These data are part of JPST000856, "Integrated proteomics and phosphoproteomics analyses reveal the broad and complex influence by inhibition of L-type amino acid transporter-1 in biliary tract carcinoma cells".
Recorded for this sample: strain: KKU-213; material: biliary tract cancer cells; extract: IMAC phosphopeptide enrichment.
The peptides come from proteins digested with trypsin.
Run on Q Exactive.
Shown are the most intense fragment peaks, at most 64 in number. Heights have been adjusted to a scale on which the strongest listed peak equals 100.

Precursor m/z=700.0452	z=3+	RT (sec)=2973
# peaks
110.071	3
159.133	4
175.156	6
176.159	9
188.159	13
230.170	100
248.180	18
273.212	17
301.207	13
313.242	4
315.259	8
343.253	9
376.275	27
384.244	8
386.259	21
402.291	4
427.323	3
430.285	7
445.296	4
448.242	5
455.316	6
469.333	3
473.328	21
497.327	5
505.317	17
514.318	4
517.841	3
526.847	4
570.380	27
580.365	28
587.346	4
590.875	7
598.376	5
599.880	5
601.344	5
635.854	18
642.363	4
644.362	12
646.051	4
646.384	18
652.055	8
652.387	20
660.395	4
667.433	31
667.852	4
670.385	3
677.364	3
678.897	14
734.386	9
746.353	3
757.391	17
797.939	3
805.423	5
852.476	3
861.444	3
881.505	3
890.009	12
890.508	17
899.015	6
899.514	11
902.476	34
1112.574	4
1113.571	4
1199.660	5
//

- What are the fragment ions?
  376.275 -> y1 +K[+229.1629], 505.317 -> y2 +E, 677.364 -> y4 +GD, 734.386 -> y5 +G, 805.423 -> y6 +A, 902.476 -> y7 +P, 678.897 -> y9++ +PK[+229.1629], 301.207 -> b1 +[+229.1629]-A, 448.242 -> b2 +M[+15.9949], 670.385 -> y9-NH3++, 384.244 -> b2-CH4SO, 497.327 -> b3-CH4SO, 644.362 -> b4-H3PO4, 273.212 -> a1, 230.170 -> tag ion

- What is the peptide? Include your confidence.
  [+229.1629]-AM[+15.9949]LT[+79.9663]PK[+229.1629]PAGGDEK[+229.1629] (almost certain)